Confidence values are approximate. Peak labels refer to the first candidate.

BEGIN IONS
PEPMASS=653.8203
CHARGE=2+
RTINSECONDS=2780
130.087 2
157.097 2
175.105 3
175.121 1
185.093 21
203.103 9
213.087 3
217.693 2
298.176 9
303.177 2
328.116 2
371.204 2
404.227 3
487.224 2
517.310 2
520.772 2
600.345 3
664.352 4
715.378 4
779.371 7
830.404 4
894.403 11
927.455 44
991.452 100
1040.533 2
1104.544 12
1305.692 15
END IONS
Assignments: y1 (175.121); y2 (303.177); y3 (404.227); y4 (517.310); y5 (664.352); y6 (779.371); y7 (894.403); y8 (991.452); y9 (1104.544); b2 (203.103); y5-CH4SO (600.345); y6-CH4SO (715.378); y7-CH4SO (830.404); y8-CH4SO (927.455); y8-H2O++ (487.224); b2-H2O (185.093); b3-H2O (298.176); a2 (175.105); int(PD) (213.087); int(PDD) (328.116)
Proposed sequence: TTLPDDM[+15.9949]ITQR
Probability correct: 99%
PTMs: oxidation on M7
Calculated monoisotopic mass: 1305.6235 Da
Cleavages seen: 9 of 10
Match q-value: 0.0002
From protein: DnaJ homolog subfamily C member 1 (DNAJC1, Q96KC8)
Precursor neutral mass: 1305.626 Da
Order taken from the database: none

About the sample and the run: Sample species: Homo sapiens. Experimental condition: extract: MHC class I immunoprecipitated peptides. The workflow contained no protease digestion step. Run on orbitrap.